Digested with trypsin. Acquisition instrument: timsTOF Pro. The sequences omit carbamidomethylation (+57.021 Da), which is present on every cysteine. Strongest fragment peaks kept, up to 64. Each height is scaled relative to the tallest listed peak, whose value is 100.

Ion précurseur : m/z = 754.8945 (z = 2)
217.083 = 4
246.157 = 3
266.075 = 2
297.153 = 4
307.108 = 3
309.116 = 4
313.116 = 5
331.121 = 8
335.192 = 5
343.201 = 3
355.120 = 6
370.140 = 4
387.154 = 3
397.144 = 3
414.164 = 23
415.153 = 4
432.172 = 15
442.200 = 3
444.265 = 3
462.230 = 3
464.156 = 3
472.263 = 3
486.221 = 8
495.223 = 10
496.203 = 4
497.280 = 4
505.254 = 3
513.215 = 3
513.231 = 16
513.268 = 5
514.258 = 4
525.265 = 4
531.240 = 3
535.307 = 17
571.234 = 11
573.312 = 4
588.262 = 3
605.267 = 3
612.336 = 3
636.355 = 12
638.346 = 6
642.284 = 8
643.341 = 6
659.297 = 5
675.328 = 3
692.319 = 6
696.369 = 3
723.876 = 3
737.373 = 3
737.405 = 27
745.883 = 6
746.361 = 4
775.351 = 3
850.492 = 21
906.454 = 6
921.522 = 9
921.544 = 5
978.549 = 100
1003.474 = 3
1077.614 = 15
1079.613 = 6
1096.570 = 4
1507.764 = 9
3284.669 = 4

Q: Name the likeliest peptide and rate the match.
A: SENTVGAITTSLSTK, 99%

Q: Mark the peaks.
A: {"b(2)": 217.08, "b(3)-H2O": 313.12, "b(3)": 331.12, "y(3)": 335.19, "b(4)-H2O": 414.16, "b(4)": 432.17, "b(5)-H2O": 513.23, "b(5)": 531.24, "y(5)": 535.31, "b(6)-NH3": 571.23, "b(6)": 588.26, "y(6)": 636.36, "y(13)-NH3++": 638.35, "b(7)": 659.30, "y(7)": 737.41, "p-H2O++": 745.88, "y(8)": 850.49, "y(9)": 921.52, "y(10)": 978.55, "y(11)": 1077.61}